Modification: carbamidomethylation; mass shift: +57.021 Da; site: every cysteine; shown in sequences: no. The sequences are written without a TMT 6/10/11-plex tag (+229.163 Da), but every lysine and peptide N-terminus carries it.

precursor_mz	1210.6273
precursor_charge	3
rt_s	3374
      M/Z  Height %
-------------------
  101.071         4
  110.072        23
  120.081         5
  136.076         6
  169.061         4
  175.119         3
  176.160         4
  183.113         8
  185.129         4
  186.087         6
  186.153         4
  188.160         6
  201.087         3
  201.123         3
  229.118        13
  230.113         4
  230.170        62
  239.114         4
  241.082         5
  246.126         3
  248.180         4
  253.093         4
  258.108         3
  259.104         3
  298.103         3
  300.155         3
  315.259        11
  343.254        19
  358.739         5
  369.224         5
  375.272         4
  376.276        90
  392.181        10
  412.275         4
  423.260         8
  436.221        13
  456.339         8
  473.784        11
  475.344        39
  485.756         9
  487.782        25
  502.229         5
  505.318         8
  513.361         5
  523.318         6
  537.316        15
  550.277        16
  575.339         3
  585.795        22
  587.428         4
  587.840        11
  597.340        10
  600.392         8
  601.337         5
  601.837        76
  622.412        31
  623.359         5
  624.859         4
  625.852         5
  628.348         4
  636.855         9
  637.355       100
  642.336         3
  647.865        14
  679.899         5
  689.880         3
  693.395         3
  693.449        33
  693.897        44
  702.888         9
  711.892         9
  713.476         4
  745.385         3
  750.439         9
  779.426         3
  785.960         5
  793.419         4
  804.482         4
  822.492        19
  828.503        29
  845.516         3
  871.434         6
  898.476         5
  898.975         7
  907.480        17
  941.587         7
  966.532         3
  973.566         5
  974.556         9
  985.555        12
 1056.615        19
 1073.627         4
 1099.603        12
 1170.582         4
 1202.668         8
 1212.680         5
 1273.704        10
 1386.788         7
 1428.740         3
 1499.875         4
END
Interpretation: KEEEVEALLAGQEDSNGCINYEAFVK - almost certain, 99%
Modifications: only the fixed ones
Share of listed intensity explained: 61%
Bond coverage: 18 of 25
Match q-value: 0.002
From protein: Myosin light chain 1/3, skeletal muscle isoform (Myl1, P05977)
Protein's organism: Mus musculus
Termini: one end was not made by the enzyme
Peaks accounted for:
| m/z | ion |
|---|---|
| 637.355 | b7^2 |
| 376.276 | y1 |
| 601.837 | b6^2 |
| 230.170 | whole tag |
| 693.897 | b8^2 |
| 475.344 | y2 |
| 693.449 | y4 |
| 622.412 | y3 |
| 487.782 | b4^2 |
| 822.492 | y5 |
| 537.316 | b5^2 |
| 229.118 | internal-EV |
| 985.555 | y6 |
| 1099.603 | y7 |
| 1273.704 | b7 |
| 974.556 | b4 |
| 750.439 | b9^2 |
| 1202.668 | b6 |
| 423.260 | b3^2 |
| 1386.788 | b8 |
| 186.087 | internal-GQ |
| 136.076 | immonium Y |
| 120.081 | immonium F |
| 358.739 | b2^2 |
| 785.960 | b10^2 |
| 1212.680 | y8 |
| 230.113 | internal-QE-CO |
| 804.482 | y5-H2O |
| 587.428 | b1 |
| 101.071 | immonium Q |
| 1073.627 | b5 |
| 628.348 | b7-H2O^2 |
| 1499.875 | b9 |
| 185.129 | internal-AL |
| 1170.582 | y19-NH3^2 |
| 201.087 | internal-EA |
| 300.155 | internal-VEA |
| 845.516 | b3 |
| 201.123 | internal-EV-CO |
| 258.108 | internal-QE |
| 259.104 | internal-SNG |

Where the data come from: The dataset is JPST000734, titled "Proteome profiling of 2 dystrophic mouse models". Sample species: Mus musculus. Sample details: strain: C57BL/6 background; material: tibialis anterior muscle; health: mixed: healthy and Duchenne muscular dystrophy models; time: 16 weeks of age; multiplexed genotypes: wild type, mdx, mdx52 (3 mice each); fraction: IEF fraction 22. The digesting enzyme was trypsin. Setup: Q Exactive, HCD.